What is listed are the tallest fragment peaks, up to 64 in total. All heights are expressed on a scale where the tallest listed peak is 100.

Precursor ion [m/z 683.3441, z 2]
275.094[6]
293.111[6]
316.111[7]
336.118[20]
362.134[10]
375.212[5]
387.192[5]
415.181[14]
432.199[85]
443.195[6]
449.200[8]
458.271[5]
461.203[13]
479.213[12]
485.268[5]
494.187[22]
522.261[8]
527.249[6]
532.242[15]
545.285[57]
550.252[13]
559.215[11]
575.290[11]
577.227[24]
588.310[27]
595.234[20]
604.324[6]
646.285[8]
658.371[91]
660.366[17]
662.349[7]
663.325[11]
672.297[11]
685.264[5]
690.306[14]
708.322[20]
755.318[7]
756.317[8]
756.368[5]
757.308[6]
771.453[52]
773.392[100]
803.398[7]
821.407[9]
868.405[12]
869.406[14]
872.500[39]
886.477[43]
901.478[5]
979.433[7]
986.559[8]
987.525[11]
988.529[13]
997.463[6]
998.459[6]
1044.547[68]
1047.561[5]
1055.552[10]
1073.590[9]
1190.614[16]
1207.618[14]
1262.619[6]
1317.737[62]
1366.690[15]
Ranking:
1. SAYGDTIIIPC(+57.02)R - 0.99
Modified residues: carbamidomethylation on C11
Molecular formula: C59H96N16O19S
Calculated mass: 1364.6758 Da
Precursor error: -1.6 ppm
Matched intensity: 48%
Backbone bonds with an ion: 8 of 11
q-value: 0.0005
From protein: CD166 antigen (ALCAM, Q13740)
Location: 33-44
Species: Homo sapiens
Matched peaks: y_3 +PC(+57.02)R 432.20, y_4 +I 545.29, y_5 +I 658.37, y_6 +I 771.45, y_7 +T 872.50, y_8 +D 987.53, y_9 +G 1044.55, y_10 +Y 1207.62, b_5 494.19, b_6 +T 595.23, b_7 +I 708.32, b_8 +I 821.41, b_6-18 577.23, b_7-18 690.31, b_8-18 803.40, int(YGD) 336.12, y_8 isotope 988.53

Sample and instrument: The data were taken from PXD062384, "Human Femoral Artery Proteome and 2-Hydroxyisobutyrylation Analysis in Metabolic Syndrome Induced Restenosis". Species sampled: Homo sapiens. Enzyme used for proteolysis: trypsin. Instrument = timsTOF Pro. Fragment m/z values are singly charged equivalents where a charge could be assigned, and as recorded otherwise.